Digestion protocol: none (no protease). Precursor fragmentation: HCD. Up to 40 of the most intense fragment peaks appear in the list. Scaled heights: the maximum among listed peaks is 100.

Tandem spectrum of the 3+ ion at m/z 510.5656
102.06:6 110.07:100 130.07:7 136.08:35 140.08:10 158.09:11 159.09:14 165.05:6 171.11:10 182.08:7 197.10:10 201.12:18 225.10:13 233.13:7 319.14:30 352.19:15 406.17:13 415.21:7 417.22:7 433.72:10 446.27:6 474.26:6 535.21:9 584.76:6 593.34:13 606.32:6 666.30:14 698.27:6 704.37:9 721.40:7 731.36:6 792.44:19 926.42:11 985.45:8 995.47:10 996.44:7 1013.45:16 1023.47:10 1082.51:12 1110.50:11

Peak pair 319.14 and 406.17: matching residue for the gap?
Taking the difference yields 87.03, in agreement with serine (S), residue mass 87.03.

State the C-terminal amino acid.
Y (tyrosine).

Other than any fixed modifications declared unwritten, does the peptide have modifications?
Nope.

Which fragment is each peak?
y1+: 182.08
y2+: 319.14
y3+: 406.17
y4+: 535.21
y5+: 698.27
y8++: 584.76
y9++: 666.30
b7+: 995.47
a2+: 171.11
internal SH-CO: 197.10
internal SH: 225.10
internal PYR: 417.22
internal PYRQW: 731.36
immonium E: 102.06
immonium H: 110.07
immonium Y: 136.08
immonium W: 159.09

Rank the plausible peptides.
{"TPYRQWYESHY": 0.99}

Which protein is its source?
Small ribosomal subunit protein eS8 (RPS8, P62241), residues 107 to 117.